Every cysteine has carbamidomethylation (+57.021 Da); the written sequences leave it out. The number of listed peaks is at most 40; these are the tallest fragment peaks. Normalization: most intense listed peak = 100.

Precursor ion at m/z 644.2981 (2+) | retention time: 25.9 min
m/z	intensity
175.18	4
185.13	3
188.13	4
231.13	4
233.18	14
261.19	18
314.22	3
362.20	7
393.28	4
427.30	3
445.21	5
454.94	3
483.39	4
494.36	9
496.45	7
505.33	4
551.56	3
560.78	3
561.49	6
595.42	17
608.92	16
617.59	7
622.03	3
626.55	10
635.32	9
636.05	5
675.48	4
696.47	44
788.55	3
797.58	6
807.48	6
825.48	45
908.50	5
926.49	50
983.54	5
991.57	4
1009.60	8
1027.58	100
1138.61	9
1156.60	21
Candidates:
* METTETTTAFR - very high, 99%
Modified residues: none | Bonds covered: 9 of 10 | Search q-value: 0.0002
Assigned peaks:
175.18	y1
233.18	a2
261.19	b2
362.20	b3
393.28	y3
445.21	b4-H2O
494.36	y4
505.33	y9-H2O^2
595.42	y5
635.32	prec-H2O^2
675.48	b6-H2O
696.47	y6
807.48	y7-H2O
825.48	y7
908.50	y8-H2O
926.49	y8
1009.60	y9-H2O
1027.58	y9
1138.61	y10-H2O
1156.60	y10

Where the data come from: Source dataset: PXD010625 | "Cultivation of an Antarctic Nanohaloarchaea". Sample details: run type: fraction series; organism: Candidatus Nanohaloarchaeum antarcticus with Halorubrum lacusprofundi (enrichment co-culture); material: cells (whole cell protein extract); extract: SDS-PAGE gel slice, in-gel trypsin digest; fraction: gel slice 52-95 kDa. Digestion: trypsin. Spectrometer: Orbitrap Fusion Lumos. Fragment tolerance: 0.5 m/z.